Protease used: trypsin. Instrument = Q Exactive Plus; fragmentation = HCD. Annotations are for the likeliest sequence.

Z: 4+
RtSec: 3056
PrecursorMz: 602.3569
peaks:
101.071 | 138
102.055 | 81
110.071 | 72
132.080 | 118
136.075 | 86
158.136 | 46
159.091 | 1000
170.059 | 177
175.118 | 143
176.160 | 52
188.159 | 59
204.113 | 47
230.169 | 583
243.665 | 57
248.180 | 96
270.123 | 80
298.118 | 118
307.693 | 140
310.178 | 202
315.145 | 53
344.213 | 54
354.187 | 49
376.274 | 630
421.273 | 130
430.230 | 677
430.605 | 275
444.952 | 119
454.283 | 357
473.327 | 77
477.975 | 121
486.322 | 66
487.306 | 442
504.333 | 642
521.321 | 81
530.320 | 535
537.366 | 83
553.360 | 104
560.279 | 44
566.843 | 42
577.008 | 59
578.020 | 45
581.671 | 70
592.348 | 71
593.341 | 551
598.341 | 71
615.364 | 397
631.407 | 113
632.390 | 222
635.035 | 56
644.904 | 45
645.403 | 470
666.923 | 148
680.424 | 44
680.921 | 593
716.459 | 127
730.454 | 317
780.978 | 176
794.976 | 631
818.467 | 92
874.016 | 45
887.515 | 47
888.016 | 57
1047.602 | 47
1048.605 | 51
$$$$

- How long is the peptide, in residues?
  Residues: 12.

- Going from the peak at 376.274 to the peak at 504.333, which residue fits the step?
  That is a gap of 128.059, so it matches glutamine (Q) (residue mass 128.059).

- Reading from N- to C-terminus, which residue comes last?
  Lysine, symbol K.

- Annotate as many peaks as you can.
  [(376.274, "y1"), (504.333, "y2"), (632.390, "y3"), (818.467, "y4"), (537.366, "b3^2"), (645.403, "b5^2"), (430.605, "b5^3"), (680.921, "b6^2"), (454.283, "b6^3"), (730.454, "b7^2"), (487.306, "b7^3"), (794.976, "b8^2"), (530.320, "b8^3"), (888.016, "b9^2"), (592.348, "b9^3"), (635.035, "b10^3"), (486.322, "y2-H2O"), (615.364, "y3-NH3"), (315.145, "internal WQ"), (101.071, "Imm-Q"), (102.055, "Imm-E"), (159.091, "Imm-W"), (230.169, "whole tag")]

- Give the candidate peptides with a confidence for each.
  (tmt)-K(tmt)K(tmt)ESEAVEWQQK(tmt) - high, 99%

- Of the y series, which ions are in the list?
  y1, y2, y3 and y4.

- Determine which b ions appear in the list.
  b3, b5, b6, b7, b8, b9 and b10.